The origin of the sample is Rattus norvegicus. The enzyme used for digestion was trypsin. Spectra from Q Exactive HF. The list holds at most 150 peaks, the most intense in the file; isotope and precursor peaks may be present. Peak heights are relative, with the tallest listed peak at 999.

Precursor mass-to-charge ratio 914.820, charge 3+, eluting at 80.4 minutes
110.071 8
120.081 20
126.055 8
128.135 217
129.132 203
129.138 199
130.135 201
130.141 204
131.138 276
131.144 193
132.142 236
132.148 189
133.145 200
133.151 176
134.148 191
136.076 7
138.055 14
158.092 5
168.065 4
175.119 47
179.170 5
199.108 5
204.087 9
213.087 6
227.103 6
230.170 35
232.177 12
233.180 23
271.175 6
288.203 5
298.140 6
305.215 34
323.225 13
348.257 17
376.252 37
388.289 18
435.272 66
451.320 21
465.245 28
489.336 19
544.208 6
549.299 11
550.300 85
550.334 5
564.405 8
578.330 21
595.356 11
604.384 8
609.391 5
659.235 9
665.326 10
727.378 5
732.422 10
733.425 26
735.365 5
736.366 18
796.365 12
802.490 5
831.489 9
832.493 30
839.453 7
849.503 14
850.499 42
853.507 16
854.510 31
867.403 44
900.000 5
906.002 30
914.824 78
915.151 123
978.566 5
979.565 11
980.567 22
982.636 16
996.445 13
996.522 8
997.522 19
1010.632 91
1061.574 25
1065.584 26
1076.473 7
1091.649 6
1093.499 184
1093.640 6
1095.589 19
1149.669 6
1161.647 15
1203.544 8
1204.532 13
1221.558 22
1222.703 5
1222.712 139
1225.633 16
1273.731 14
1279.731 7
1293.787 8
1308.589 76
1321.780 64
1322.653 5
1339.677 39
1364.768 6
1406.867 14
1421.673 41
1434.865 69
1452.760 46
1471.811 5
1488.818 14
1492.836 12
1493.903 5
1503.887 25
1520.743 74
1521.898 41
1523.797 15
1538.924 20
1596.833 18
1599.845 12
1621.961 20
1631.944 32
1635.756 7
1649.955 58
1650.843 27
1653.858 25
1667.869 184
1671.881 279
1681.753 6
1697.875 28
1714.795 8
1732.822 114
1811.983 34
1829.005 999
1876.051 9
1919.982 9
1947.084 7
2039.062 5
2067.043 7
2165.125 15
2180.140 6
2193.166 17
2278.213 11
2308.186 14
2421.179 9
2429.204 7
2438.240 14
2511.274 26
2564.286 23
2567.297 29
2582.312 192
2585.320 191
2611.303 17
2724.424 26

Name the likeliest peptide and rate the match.
(+304.21)-C(+57.02)LK(+304.21)PDVLSQPEAMDDFIR
How sure: firm

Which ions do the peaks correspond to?
175.119 is y1, 288.203 is y2, 435.272 is y3, 550.300 is y4, 665.326 is y5, 796.365 is y6, 867.403 is y7, 996.445 is y8, 1093.499 is y9, 1221.558 is y10, 1308.589 is y11, 1421.673 is y12, 1520.743 is y13, 1635.756 is y14, 1732.822 is y15, 2165.125 is y16, 2278.213 is y17, 465.245 is b1, 578.330 is b2, 1010.632 is b3, 1222.712 is b5, 1321.780 is b6, 1434.865 is b7, 1521.898 is b8, 1649.955 is b9, 1876.051 is b11, 1947.084 is b12, 2193.166 is b14, 2308.186 is b15, 158.092 is y1-NH3, 271.175 is y2-NH3, 1076.473 is y9-NH3, 1203.544 is y10-H2O, 1204.532 is y10-NH3, 1503.887 is b8-H2O, 1631.944 is b9-H2O, 2438.240 is b16-NH3, 550.334 is a2, 982.636 is a3, 1293.787 is a6, 1406.867 is a7, 1493.903 is a8, 1621.961 is a9, 914.824 is precursor 3+, 298.140 is internal PEA, 544.208 is internal PEAMD, 659.235 is internal PEAMDD, 120.081 is imm(F), 305.215 is cleaved tag, 128.135 is reporter, 129.132 is reporter, 129.138 is reporter, 130.135 is reporter, 130.141 is reporter, 131.138 is reporter, 131.144 is reporter, 132.142 is reporter, 132.148 is reporter, 133.145 is reporter, 133.151 is reporter, 134.148 is reporter, 915.151 is precursor 3+ isotope

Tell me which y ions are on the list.
y1, y2, y3, y4, y5, y6, y7, y8, y9, y10, y11, y12, y13, y14, y15, y16 and y17.

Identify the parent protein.
Activated CDC42 kinase 1 (Tnk2, Q5U2X5), residues 159 to 176.

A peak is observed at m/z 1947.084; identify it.
mz=1947.084; ion=b12; description=the first 12 residues (CLKPDVLSQPEA), charge 1+

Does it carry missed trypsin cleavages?
Zero.